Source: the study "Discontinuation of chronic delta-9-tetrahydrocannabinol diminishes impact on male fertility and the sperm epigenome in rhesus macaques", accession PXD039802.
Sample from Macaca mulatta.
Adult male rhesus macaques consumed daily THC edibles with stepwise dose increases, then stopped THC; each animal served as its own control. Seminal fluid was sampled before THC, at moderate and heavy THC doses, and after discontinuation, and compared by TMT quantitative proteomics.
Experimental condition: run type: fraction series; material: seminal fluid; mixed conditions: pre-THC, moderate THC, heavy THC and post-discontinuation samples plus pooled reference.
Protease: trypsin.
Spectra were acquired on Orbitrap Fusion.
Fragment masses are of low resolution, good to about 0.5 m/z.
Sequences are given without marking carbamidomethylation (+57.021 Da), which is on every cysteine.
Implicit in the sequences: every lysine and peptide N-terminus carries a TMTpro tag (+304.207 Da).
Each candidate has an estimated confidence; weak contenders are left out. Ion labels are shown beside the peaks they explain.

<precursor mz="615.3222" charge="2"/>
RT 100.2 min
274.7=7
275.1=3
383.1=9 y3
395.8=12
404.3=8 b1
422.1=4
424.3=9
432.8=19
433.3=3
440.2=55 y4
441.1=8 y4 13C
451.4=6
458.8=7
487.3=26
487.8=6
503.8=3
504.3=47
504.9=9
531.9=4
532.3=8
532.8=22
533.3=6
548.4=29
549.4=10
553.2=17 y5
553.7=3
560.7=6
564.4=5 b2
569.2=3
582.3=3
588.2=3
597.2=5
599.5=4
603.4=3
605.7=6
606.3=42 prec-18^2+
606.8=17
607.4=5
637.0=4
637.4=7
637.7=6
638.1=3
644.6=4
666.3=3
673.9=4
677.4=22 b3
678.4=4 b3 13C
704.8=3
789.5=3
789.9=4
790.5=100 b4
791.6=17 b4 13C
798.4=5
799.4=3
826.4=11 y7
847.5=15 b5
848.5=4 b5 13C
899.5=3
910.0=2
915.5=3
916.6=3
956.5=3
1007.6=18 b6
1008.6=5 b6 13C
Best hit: VCLIGCGF
Assignment confidence: 0.95
Modifications: only the fixed ones; Molecular formula: C48[13C]7H89N11[15N]2O14S2; Monoisotopic mass: 1228.6269 Da; Explained intensity: 49%; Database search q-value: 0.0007; Measured neutral mass: 1228.630 Da; Specificity: one end was not made by the enzyme; Residues the ladder does not order: G7-F8